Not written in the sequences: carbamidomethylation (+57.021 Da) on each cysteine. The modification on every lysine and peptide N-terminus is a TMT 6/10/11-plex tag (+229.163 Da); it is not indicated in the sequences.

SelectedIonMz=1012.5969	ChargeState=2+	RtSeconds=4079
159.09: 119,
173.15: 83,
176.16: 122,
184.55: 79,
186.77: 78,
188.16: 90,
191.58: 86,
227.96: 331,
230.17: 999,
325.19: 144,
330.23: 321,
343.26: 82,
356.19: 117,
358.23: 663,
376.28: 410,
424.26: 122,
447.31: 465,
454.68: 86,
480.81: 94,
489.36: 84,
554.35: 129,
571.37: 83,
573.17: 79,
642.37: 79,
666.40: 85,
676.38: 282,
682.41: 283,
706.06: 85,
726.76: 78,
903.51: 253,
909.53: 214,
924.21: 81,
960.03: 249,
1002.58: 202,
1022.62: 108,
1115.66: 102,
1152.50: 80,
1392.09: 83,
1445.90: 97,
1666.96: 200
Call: QPVQVQLVNLNDAK
Estimated confidence: 99%
Modifications: only the fixed ones
Molecular formula: C84[13C]8H156N22[15N]2O26
Mass error: -1.9 ppm
Backbone bonds with an ion: 9 of 13
Protein: Methionine--tRNA ligase, cytoplasmic (MetRS, A1ZBE9)
Location: 24-37
Taxon: Drosophila melanogaster
Order taken from the database: P2-V3, V5-Q6, N9-L10, N11-D12
Peaks accounted for: cleaved tag = 230.17, int. PVQ = 325.19, a1 = 330.23, int. QVQ = 356.19, b1 = 358.23, y1 = 376.28, int. PVQV = 424.26, y2 = 447.31, b3 = 554.35, y4 = 676.38, b4 = 682.41, y6 = 903.51, b6 = 909.53, y7 = 1002.58, b7 = 1022.62, y8 = 1115.66, y13 = 1666.96

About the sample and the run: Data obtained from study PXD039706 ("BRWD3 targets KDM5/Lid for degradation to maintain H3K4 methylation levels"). The origin of the sample is Drosophila melanogaster. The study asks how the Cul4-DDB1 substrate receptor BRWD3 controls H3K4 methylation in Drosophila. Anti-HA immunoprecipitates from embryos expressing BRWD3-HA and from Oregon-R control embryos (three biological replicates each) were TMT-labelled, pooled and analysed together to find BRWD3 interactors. Digestion: trypsin. Instrument: Orbitrap Fusion; fragmentation: HCD.